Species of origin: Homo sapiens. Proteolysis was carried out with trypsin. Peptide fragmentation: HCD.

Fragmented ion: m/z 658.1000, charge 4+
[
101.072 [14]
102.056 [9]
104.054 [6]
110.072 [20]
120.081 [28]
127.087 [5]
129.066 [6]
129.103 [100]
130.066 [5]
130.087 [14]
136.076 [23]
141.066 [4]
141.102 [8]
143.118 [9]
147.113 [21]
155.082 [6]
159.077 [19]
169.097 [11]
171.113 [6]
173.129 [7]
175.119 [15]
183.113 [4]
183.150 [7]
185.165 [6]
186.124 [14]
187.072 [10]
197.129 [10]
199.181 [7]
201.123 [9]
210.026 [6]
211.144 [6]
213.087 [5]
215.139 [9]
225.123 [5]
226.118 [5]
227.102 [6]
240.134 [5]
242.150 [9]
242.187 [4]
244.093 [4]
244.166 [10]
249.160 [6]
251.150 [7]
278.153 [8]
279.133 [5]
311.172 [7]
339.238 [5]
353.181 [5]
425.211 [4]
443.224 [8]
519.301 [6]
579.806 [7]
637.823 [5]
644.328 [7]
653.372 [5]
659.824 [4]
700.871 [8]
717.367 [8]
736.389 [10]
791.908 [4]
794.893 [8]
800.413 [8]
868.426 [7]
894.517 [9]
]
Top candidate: DAGKAPLKIFAQDGEGQRIDIQMK
Reliability: 0.90
Competing matches: none in contention
Modifications: none
Elemental formula: C114H189N33O36S
Monoisotopic mass: 2628.3694 Da
Mass error: +0.6 ppm
Protein match: Filamin-B (FLNB, O75369)
Residues: 674-697
Neutral mass: 2628.371 Da
Fragment matches: 129.103 (y1-H2O); 120.081 (immonium F); 147.113 (y1); 159.077 (a2); 101.072 (immonium Q); 130.087 (y1-NH3); 187.072 (b2); 102.056 (immonium E); 443.224 (b5); 794.893 (y14++); 278.153 (y2); 868.426 (y15++); 519.301 (y4); 104.054 (immonium M); 339.238 (PLK internal); 637.823 (y11++); 244.093 (b3); 425.211 (b5-H2O)